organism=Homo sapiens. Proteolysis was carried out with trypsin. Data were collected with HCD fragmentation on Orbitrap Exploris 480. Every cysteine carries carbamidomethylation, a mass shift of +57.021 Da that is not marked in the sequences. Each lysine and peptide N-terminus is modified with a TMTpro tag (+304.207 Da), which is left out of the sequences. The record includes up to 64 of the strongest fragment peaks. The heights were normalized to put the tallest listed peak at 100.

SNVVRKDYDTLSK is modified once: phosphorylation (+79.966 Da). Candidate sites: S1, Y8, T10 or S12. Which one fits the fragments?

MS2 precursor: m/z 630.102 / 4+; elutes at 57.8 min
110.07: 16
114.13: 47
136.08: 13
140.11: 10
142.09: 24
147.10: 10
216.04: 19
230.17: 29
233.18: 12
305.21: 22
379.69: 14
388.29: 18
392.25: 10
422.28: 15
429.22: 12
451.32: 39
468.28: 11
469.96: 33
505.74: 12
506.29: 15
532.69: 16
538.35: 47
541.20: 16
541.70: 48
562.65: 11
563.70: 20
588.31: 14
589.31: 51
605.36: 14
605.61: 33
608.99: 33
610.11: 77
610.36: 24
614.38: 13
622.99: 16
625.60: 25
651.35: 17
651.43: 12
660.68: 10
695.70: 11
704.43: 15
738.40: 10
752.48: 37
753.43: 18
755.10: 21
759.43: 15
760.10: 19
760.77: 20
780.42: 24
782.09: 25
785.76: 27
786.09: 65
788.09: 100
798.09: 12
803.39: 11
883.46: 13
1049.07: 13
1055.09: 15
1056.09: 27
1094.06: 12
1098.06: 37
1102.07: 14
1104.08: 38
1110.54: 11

b9+++ at 589.31, y4+ at 752.48 and b9++ at 883.46 can be explained by Y8 but not by T10. A modification at Y8 accounts for y2+ at 538.35, b9+++ at 589.31 and y4+ at 752.48, whereas one at S12 does not. Y8 fits b7+++ at 469.96, b2+ at 506.29 and b4+ at 704.43; the alternative, S1, fails to. The peptide is SNVVRKDY(ph)DTLSK, with the modification on Y8.

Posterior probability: 99%
Fragment ions: imm. Y 136.08 | imm. Y(ph) 216.04 | whole tag 305.21 | b1+ 392.25 | y1+ 451.32 | b7+++ 469.96 | b2+ 506.29 | y2+ 538.35 | b9+++ 589.31 | b3+ 605.36 | precursor-H3PO4++++ 605.61 | b10+++ 622.99 | precursor-H2O++++ 625.60 | y3+ 651.43 | b11+++ 660.68 | b4+ 704.43 | y4+ 752.48 | b9++ 883.46 | y6+ 1110.54